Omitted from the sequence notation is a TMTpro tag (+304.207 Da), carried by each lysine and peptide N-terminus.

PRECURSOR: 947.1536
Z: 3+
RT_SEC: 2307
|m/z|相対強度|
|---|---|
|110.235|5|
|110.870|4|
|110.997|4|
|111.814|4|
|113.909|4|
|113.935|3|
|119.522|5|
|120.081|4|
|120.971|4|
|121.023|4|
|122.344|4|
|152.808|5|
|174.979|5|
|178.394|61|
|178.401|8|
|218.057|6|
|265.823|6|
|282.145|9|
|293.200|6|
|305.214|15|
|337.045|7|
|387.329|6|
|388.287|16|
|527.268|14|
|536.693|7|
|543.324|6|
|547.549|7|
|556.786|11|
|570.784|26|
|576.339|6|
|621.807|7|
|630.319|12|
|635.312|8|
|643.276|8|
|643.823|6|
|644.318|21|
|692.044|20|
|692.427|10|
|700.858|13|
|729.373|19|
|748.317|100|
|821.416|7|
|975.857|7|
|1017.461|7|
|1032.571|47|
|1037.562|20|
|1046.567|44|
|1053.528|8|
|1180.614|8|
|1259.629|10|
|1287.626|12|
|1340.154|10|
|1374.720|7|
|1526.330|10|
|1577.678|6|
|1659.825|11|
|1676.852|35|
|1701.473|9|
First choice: RDSEFNSFLGTTKPPSMTES
Estimated probability: 90%
Mods: only the fixed ones
Elemental formula: C111[13C]14H197N27[15N]4O41S
Calculated monoisotopic mass: 2838.4355 Da
Precursor mass error: +1.2 ppm
Share of listed intensity explained: 50%
Backbone bonds with an ion: 8 of 19
Residues whose order the peaks leave open: R1-D2, S3-N6, P14-S20
Identified fragments:
120.081: imm(F)
282.145: internal PPS
305.214: tag ion
527.268: b6++
570.784: b7++
576.339: b2+
635.312: b8-H2O++
643.276: internal PPSMTE
644.318: b8++
692.427: internal GTTK
700.858: b9++
729.373: b10++
748.317: y7+
821.416: b12-H2O++
1037.562: b13-H2O++
1046.567: b13++
1053.528: b6+
1180.614: y8+
1259.629: a8+
1287.626: b8+
1659.825: b12+

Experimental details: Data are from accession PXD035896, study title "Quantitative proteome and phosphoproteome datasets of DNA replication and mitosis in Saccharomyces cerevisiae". Source organism: Saccharomyces cerevisiae. The sample: strain: W303; material: cells; genotype: wild type; medium: YEPD (yeast extract, peptone, glucose); method: TMT isobaric labelling. The proteins had been digested by trypsin. Spectra were acquired by HCD fragmentation.